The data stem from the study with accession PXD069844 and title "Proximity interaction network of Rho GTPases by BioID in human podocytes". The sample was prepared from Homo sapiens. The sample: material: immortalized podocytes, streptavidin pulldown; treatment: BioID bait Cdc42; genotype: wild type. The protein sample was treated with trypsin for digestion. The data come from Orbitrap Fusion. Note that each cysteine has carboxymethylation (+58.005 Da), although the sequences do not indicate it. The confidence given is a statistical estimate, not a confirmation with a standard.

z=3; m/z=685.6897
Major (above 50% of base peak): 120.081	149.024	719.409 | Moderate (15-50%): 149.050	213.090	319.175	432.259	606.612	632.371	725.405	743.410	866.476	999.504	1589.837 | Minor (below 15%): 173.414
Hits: {"QTLTWIPDSFFSSLLSGR": "highly likely"}
Elemental formula: C95H143N23O28 | Calculated monoisotopic mass: 2054.0473 Da | Error: -0.0 ppm | Explained intensity: 62% | Backbone bonds with an ion: 6 of 17 | Species: Homo sapiens | Observed mass: 2054.047 Da | Stretches of unproven order: Q1-I6, P7-F10, S13-L14, S16-R18
Peak assignments: 120.081 -> imm F | 213.090 -> b2-NH3 | 319.175 -> y3 | 432.259 -> y4 | 632.371 -> y6 | 719.409 -> y7 | 725.405 -> b6-H2O | 743.410 -> b6 | 866.476 -> y8